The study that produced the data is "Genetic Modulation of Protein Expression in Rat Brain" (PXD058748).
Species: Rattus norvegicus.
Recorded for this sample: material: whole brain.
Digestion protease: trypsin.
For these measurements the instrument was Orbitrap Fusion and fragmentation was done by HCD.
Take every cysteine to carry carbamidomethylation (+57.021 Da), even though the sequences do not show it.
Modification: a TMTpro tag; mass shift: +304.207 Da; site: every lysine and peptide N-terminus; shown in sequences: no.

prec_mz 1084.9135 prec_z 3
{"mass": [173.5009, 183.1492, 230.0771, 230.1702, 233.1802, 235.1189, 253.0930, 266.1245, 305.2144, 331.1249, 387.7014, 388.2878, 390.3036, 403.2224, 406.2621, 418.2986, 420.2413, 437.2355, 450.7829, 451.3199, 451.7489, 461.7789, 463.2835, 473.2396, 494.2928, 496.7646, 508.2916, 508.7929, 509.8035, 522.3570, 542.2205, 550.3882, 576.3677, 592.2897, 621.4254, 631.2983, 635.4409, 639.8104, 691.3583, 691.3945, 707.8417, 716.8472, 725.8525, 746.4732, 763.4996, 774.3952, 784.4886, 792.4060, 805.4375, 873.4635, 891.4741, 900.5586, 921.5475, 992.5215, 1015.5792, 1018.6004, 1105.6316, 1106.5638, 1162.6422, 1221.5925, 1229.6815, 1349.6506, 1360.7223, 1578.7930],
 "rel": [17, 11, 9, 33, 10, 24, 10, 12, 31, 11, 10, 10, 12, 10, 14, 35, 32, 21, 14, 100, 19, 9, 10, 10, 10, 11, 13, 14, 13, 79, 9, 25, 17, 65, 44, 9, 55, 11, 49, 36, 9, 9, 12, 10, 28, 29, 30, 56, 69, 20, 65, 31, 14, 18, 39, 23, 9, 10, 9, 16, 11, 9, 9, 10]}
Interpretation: TGIDNPIFDTEEGIVLESPHYAVK
Certainty: 99%
Other possibilities: none
Chemical formula: C135[13C]14H232N30[15N]4O46
Error: -0.7 ppm
Intensity explained: 33%
Bonds covered: 14 of 23
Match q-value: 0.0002
From protein: Protein PALS1 (Pals1, B4F7E7)
Protein's organism: Rattus norvegicus
Precursor neutral mass: 3251.719 Da
Stretches of unproven order: P6-I7, D9-E17
Assignments:
ion	m/z
intact tag	305.2144
b1	406.2621
y1	451.3199
b2	463.2835
PIFD internal	473.2396
y6++	509.8035
y2	550.3882
b3	576.3677
y3	621.4254
b4	691.3945
y4	784.4886
b5	805.4375
y5	921.5475
b7	1015.5792
y6	1018.6004
y7	1105.6316
b8	1162.6422